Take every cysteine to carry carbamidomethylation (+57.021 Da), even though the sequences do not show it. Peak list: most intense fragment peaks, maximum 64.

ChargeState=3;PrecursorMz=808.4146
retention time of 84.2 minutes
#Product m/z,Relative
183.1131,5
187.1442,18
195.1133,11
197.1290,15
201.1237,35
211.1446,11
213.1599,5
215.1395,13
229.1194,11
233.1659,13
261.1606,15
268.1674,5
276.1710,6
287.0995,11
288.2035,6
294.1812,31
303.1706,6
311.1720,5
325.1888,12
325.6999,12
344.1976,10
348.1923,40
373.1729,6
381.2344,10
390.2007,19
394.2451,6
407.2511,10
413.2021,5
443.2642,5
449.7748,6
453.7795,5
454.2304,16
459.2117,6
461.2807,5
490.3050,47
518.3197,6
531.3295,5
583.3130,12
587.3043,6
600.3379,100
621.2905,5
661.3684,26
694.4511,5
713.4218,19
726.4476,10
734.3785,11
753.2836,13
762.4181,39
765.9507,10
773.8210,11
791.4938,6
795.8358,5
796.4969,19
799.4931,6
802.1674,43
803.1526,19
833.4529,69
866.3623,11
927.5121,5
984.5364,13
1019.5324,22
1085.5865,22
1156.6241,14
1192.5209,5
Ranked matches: {"FKETDLVTIGNDAWATGNPVFK": 0.90}
Modified residues: none | Chemical formula: C111H167N27O34 | Theoretical neutral mass: 2422.2169 Da | Error: +2.1 ppm | Matched intensity: 31% | Backbone bonds with an ion: 10 of 21 | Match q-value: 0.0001 | Measured neutral mass: 2422.222 Da | Residues whose order the peaks leave open: F1-K2, E3-D5, T8-A13, W14-A15, G17-N18, F21-K22
Interpreted peaks: 294.1812 -> y2, 197.1290 -> y3²⁺, 490.3050 -> y4, 661.3684 -> y6, 762.4181 -> y7, 1019.5324 -> y9, 276.1710 -> b2, 621.2905 -> b5, 734.3785 -> b6, 833.4529 -> b7, 287.0995 -> int(GND), 311.1720 -> int(NPV), 344.1976 -> int(PVF), 459.2117 -> int(ETDL)
Probable co-eluting peptide: SLFLATGDVLPLNEK, 2+, precursor 808.95. Ions: 201.1237 -> b2, 348.1923 -> b3, 390.2007 -> y3, 461.2807 -> b4, 600.3379 -> y5, 713.4218 -> y6, 927.5121 -> y8, 984.5364 -> y9, 1085.5865 -> y10, 1156.6241 -> y11

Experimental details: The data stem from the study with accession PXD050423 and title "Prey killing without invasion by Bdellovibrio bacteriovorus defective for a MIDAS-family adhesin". Proteomics of empty E. coli prey bdelloplasts left after predation by a Bdellovibrio bacteriovorus mutant lacking the MIDAS adhesin gene bd0875. The aim was to show that predator proteins secreted during failed invasion remain in the dead prey. A single enriched sample was analysed. Recorded for this sample: organism: Escherichia coli prey with Bdellovibrio bacteriovorus predator; strain: B. bacteriovorus HD100 Δbd0875 on E. coli S17-1; material: empty bdelloplasts enriched by Percoll gradient; genotype: predator deletion of bd0875 (MIDAS adhesin). Protease for the digest: trypsin. The instrument in this experiment was Q Exactive; ions were fragmented by HCD.